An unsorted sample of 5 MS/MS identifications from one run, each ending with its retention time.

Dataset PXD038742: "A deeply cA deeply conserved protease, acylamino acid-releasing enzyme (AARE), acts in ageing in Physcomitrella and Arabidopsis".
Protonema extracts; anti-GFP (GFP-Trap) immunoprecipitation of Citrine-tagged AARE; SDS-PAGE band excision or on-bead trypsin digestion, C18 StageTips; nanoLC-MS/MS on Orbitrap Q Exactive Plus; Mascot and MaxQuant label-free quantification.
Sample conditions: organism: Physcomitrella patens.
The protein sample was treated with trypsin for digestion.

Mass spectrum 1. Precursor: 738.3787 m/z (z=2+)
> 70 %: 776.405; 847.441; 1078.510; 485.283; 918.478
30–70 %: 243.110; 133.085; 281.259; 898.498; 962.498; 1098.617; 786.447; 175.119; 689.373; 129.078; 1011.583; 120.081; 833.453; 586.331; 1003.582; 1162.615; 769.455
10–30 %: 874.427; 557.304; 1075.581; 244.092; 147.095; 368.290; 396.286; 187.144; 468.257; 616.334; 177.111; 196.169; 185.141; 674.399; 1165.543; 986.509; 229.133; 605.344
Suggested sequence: AGNASLEEVVM(+15.99)ALR, 0.99
Matched peaks: 175.119 = y1, 243.110 = b3, 605.344 = y5, 769.455 = y7-CH4SO, 833.453 = y7, 898.498 = y8-CH4SO, 962.498 = y8, 1011.583 = y9-CH4SO, 1075.581 = y9, 1098.617 = y10-CH4SO, 1162.615 = y10
Recorded at 43.3 min

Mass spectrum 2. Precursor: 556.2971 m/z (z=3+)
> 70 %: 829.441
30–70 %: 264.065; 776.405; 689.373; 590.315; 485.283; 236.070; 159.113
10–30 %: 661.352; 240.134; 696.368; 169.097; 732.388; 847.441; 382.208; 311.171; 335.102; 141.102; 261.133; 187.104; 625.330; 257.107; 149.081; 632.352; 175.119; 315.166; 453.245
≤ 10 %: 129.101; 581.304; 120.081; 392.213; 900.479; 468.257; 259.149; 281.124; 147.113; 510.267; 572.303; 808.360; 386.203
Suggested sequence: SVQAPAAAAAPAAPTTGSK, 0.99
Matched peaks: 129.101 = y1-H2O, 147.113 = y1, 159.113 = a2, 169.097 = b2-H2O, 240.134 = internal APA, 311.171 = internal APAA, 315.166 = b3, 382.208 = internal PAAAA, 386.203 = b4, 392.213 = y4, 453.245 = internal PAAAAA, 572.303 = y6-H2O, 590.315 = y6, 625.330 = b7, 661.352 = y7, 696.368 = b8, 732.388 = y8, 829.441 = y9, 900.479 = y10
Recorded at 29.8 min

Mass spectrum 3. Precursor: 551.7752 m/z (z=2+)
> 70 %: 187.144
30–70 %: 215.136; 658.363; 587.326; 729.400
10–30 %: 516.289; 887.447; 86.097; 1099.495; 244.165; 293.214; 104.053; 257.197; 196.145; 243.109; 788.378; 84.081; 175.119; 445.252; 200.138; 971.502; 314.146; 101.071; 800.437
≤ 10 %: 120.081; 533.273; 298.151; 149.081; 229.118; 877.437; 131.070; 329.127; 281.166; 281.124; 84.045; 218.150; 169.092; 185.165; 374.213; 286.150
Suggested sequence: MGGGAAAAAAAAGR, 0.99
Matched peaks: 104.053 = imm. M, 175.119 = y1, 243.109 = internal GGGA, 286.150 = y3-NH3, 374.213 = y4, 445.252 = y5, 516.289 = y6, 587.326 = y7, 658.363 = y8, 729.400 = y9, 800.437 = y10, 971.502 = y13
Recorded at 27.8 min

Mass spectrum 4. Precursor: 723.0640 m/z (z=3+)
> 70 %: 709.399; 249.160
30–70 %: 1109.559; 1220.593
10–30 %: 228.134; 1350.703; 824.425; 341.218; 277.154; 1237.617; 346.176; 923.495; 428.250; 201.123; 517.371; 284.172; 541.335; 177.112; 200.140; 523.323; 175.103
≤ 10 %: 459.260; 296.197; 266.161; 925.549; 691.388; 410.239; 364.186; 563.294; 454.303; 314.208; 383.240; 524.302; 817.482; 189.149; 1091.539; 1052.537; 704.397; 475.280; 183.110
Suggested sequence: YISILNIIQGEVDPTQVHK, 0.99
Matched peaks: 200.140 = internal LN-CO, 201.123 = internal IS, 228.134 = internal LN, 249.160 = a2, 266.161 = y2-H2O, 277.154 = b2, 284.172 = y2, 296.197 = internal ISI-H2O, 314.208 = internal ISI, 341.218 = internal ILN, 346.176 = b3-H2O, 364.186 = b3, 383.240 = y3, 428.250 = internal SILN, 454.303 = internal ILNI, 459.260 = b4-H2O, 563.294 = internal PTQVH, 691.388 = y6-H2O, 704.397 = b6, 709.399 = y6, 817.482 = b7, 824.425 = y7, 923.495 = y8, 1052.537 = y9, 1091.539 = y10-H2O, 1109.559 = y10, 1220.593 = y11-NH3, 1237.617 = y11, 1350.703 = y12
Recorded at 45.9 min

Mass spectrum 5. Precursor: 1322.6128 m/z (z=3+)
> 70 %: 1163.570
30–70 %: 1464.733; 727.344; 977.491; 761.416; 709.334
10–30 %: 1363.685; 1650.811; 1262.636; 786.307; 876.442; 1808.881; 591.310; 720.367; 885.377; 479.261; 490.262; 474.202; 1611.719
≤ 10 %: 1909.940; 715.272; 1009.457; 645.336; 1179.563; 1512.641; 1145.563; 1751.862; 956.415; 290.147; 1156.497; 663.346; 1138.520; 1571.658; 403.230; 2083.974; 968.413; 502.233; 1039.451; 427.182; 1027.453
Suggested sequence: M(+15.99)TPQPGVPAEEC(+57.02)GAAVAAESSTGTWTTVWTDGLTSLDR, 0.99
Matched peaks: 290.147 = y2, 403.230 = y3, 427.182 = internal PAEE, 474.202 = b4, 479.261 = internal PQPGV, 490.262 = y4, 502.233 = internal VWTD, 591.310 = y5, 663.346 = b7-CH4SO, 709.334 = b7-H2O, 727.344 = b7, 761.416 = y7, 876.442 = y8, 977.491 = y9, 1145.563 = y10-H2O, 1163.570 = y10, 1262.636 = y11, 1363.685 = y12, 1464.733 = y13, 1512.641 = b15, 1611.719 = b16, 1650.811 = y14, 1751.862 = y15, 1808.881 = y16, 1909.940 = y17
Recorded at 44.9 min